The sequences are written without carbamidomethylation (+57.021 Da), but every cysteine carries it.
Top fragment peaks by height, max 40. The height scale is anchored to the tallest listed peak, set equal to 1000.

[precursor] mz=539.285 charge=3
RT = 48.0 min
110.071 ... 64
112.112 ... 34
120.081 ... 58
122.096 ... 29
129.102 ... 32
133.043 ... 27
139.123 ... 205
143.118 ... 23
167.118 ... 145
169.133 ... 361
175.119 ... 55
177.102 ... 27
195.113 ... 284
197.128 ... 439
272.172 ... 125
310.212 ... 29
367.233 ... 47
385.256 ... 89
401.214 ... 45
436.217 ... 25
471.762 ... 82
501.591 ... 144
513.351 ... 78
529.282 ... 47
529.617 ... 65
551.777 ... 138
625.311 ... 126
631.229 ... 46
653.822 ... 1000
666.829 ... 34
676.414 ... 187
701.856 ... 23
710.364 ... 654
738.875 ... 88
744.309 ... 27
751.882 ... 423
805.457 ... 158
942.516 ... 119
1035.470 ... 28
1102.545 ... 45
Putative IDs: {"[+26.0157]-IGIGFCHEYKLPR": 0.75}
Assignments:
- 110.07: immonium H
- 112.11: a1
- 120.08: immonium F
- 133.04: immonium C(cam)
- 169.13: a2
- 175.12: y1
- 197.13: b2
- 272.17: y2
- 310.21: b3
- 367.23: b4
- 385.26: y3
- 436.22: y10 3+
- 471.76: y7 2+
- 513.35: y4
- 551.78: y8 2+
- 625.31: y9 2+
- 653.82: y10 2+
- 676.41: y5
- 701.86: y11-NH3 2+
- 710.36: y11 2+
- 738.88: y12 2+
- 805.46: y6
- 942.52: y7
- 1102.55: y8

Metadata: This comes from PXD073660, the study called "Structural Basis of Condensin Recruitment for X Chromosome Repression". Material from Caenorhabditis elegans was analysed. Sample details: treatment: BS3 cross-linking; dose: 0.5 mM BS3; extract: in-gel trypsin digest of cross-linked bands. Protease used: trypsin. Mass spectrometer: Orbitrap Ascend.